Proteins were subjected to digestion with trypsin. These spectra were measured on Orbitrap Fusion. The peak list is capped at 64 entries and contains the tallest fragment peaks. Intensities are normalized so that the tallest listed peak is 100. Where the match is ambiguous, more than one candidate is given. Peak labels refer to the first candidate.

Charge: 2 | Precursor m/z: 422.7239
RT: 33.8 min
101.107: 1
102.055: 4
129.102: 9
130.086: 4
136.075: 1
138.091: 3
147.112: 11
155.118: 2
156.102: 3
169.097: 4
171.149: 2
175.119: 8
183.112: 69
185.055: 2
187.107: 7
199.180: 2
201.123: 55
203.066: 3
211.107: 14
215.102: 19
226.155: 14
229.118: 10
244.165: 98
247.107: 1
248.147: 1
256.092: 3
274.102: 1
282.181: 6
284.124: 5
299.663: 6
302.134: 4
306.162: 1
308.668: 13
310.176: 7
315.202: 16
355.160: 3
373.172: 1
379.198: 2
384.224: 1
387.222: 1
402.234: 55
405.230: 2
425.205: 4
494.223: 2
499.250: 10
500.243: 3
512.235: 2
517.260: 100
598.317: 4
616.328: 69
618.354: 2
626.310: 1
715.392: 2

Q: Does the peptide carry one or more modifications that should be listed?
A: Negative.

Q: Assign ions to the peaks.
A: 147.112 y1 +K | 244.165 y2 +P | 315.202 y3 +A | 402.234 y4 +S | 517.260 y5 +D | 616.328 y6 +V | 308.668 y6²⁺ | 715.392 y7 +V | 229.118 b2 +EV | 129.102 y1-H2O | 130.086 y1-NH3 | 226.155 y2-H2O | 384.224 y4-H2O | 499.250 y5-H2O | 598.317 y6-H2O | 299.663 y6-H2O²⁺ | 211.107 b2-H2O | 310.176 b3-H2O | 425.205 b4-H2O | 512.235 b5-H2O | 102.055 a1 | 201.123 a2 | 169.097 int. AP | 185.055 int. DS-H2O | 187.107 int. VD-CO | 203.066 int. DS | 215.102 int. VD | 256.092 int. DSA-H2O | 274.102 int. DSA | 284.124 int. VDS-H2O | 302.134 int. VDS | 373.172 int. VDSA | 101.107 imm K

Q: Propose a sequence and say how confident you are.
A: EVVDSAPK [confident]

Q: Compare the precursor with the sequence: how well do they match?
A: The calculated m/z comes out at 422.7242, for an error of -0.7 ppm.